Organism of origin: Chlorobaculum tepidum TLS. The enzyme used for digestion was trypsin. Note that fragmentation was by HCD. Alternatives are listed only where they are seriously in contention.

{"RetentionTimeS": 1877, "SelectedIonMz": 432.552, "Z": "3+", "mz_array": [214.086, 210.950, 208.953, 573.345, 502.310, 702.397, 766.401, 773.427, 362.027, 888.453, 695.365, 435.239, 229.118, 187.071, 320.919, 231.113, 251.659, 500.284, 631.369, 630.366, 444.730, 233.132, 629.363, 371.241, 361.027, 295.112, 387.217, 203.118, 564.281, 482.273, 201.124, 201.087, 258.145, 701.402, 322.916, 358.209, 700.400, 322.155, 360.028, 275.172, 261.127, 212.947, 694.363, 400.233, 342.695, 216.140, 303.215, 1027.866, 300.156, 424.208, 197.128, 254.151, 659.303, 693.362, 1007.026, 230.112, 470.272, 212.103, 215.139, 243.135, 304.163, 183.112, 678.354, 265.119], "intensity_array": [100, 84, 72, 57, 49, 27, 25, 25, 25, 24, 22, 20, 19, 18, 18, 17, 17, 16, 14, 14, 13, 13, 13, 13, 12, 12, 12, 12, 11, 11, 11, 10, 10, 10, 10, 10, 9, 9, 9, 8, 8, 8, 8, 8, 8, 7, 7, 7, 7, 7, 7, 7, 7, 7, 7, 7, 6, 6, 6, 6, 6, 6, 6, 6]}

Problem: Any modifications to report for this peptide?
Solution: Yes, specifically oxidation on M2.

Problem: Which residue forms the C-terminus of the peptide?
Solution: Arginine, symbol R.

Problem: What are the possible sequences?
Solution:
1) FM(ox)LDAEAAGAKR	0.99

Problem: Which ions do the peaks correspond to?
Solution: 216.140 = y4(2+), 231.113 = b2-64, 251.659 = y5(2+), 295.112 = b2, 300.156 = int LDA, 303.215 = y2, 342.695 = y7-18(2+), 387.217 = y8(2+), 444.730 = y9(2+), 502.310 = y5, 573.345 = y6, 659.303 = b6-64, 773.427 = y8, 888.453 = y9

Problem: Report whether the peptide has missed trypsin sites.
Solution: Count: 1. Location: after K11.